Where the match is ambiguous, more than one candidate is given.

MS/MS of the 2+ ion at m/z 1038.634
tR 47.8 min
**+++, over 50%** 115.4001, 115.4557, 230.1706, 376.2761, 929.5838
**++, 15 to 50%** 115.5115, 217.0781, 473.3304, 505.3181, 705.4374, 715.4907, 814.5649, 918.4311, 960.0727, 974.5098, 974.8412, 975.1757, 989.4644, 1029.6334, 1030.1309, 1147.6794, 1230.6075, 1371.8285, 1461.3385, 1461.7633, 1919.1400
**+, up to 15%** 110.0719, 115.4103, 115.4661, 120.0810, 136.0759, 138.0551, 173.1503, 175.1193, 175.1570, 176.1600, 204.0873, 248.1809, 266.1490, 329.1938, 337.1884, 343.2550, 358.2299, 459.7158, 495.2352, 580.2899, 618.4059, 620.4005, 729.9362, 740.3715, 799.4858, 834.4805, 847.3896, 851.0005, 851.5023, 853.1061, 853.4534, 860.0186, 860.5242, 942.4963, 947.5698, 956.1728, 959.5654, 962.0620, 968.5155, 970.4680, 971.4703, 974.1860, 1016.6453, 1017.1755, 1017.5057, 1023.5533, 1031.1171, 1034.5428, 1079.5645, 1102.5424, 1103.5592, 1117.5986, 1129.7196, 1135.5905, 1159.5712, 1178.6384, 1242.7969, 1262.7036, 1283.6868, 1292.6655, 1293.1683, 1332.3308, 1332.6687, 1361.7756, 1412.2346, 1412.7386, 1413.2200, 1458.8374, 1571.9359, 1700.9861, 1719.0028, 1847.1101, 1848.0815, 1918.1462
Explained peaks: 376.28 = y1, 505.32 = y2, 618.41 = y3, 705.44 = y4, 834.48 = y5, 947.57 = y6, 1147.68 = y8, 1262.70 = y9, 1361.78 = y10, 1719.00 = y11, 860.02 = y11 2+, 358.23 = b1, 715.49 = b2, 814.56 = b3, 929.58 = b4, 1129.72 = b6, 1242.80 = b7, 1371.83 = b8, 1458.84 = b9, 729.94 = b9 2+, 1571.94 = b10, 1700.99 = b11, 851.00 = b11 2+, 851.50 = y11-NH3 2+, 1029.63 = prec-H2O 2+, 1030.13 = prec-NH3 2+, 230.17 = tag ion, 860.52 = y11 2+ M+1
Putative peptide: [TMT6plex]-QK[TMT6plex]VDSLLESLEK[TMT6plex] 99%
Modifications: a TMT 6/10/11-plex tag on the N-terminus, a TMT 6/10/11-plex tag on K2 and a TMT 6/10/11-plex tag on K12
Matched intensity: 41%
Bonds covered: 10 of 11
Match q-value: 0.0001
Source protein: Heterogeneous nuclear ribonucleoprotein C (Hnrnpc, G3V9R8)
Observed mass: 2075.253 Da
Order taken from the database: S5-L6

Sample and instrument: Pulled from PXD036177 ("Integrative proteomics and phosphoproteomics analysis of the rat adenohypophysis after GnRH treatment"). Derived from Rattus norvegicus. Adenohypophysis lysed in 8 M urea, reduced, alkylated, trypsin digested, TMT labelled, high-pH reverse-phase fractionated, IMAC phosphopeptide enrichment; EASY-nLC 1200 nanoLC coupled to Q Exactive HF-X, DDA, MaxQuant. Sample details: material: adenohypophysis; multiplexed conditions: negative control and GnRH (gonadorelin) treated. Proteins were proteolysed with trypsin. Precursor fragmentation: HCD.